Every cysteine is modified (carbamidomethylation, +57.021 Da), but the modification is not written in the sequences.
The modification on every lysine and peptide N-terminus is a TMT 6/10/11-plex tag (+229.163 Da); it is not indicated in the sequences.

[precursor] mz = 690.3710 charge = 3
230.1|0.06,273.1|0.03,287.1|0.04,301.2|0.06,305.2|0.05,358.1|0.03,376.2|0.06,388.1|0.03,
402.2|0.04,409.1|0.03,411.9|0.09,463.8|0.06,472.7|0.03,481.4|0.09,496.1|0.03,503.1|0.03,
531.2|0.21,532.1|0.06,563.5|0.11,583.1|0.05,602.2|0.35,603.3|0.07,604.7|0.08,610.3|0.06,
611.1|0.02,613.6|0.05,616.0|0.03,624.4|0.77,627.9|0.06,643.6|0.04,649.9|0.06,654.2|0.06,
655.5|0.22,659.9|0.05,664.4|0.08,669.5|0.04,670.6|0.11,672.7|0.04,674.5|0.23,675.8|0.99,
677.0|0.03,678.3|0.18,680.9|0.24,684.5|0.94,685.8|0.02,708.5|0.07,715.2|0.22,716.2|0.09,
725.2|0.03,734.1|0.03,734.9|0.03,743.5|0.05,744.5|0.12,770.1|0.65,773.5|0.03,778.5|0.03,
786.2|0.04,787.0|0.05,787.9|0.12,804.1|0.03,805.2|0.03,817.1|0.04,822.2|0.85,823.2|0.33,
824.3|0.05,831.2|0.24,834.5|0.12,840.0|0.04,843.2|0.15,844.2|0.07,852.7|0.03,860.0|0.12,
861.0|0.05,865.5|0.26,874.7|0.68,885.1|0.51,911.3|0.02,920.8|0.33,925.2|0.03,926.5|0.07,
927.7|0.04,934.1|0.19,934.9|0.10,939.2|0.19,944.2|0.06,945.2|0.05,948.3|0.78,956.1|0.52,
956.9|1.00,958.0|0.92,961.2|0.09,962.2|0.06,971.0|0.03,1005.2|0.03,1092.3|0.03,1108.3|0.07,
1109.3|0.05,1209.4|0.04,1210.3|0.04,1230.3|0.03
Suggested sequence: ATEALQTFRPAASSSFR 99%
Molecular formula: C88[13C]4H146N25[15N]O28
Mass error: +0.4 ppm
Matched intensity: 53%
Bond coverage: 15 of 16
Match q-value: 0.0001
From protein: Tripartite motif-containing protein 46 (Trim46, Q7TNM2)
Species: Mus musculus
Neutral mass: 2068.091 Da
Peak identities: y_3 = 409.1, y_8(2+) = 411.9, y_4 = 496.1, a_3 = 503.1, b_3 = 531.2, b_3+i = 532.1, y_10(2+) = 563.5, y_5 = 583.1, b_4 = 602.2, b_4+i = 603.3, y_11(2+) = 613.6, b_9(2+) = 624.4, y_6 = 654.2, b_10(2+) = 672.7, y_12(2+) = 678.3, precursor-H2O(3+) = 684.5, b_5 = 715.2, b_5+i = 716.2, y_14(2+) = 770.1, b_13(2+) = 787.9, y_8 = 822.2, y_8+i = 823.2, b_14(2+) = 831.2, y_15(2+) = 834.5, b_6 = 843.2, b_6+i = 844.2, b_15-H2O(2+) = 865.5, b_15(2+) = 874.7, y_16(2+) = 885.1, b_16-H2O(2+) or b_16-NH3(2+) = 939.2, b_7 = 944.2, b_16(2+) = 948.3, y_9-NH3 = 961.2, y_9-NH3+i = 962.2

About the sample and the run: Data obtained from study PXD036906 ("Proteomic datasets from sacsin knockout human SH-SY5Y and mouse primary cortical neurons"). The sample was taken from Mus musculus. Cleaved with trypsin. Frag. method: CID. Fragments were measured at unit resolution, so match them within 0.5 m/z.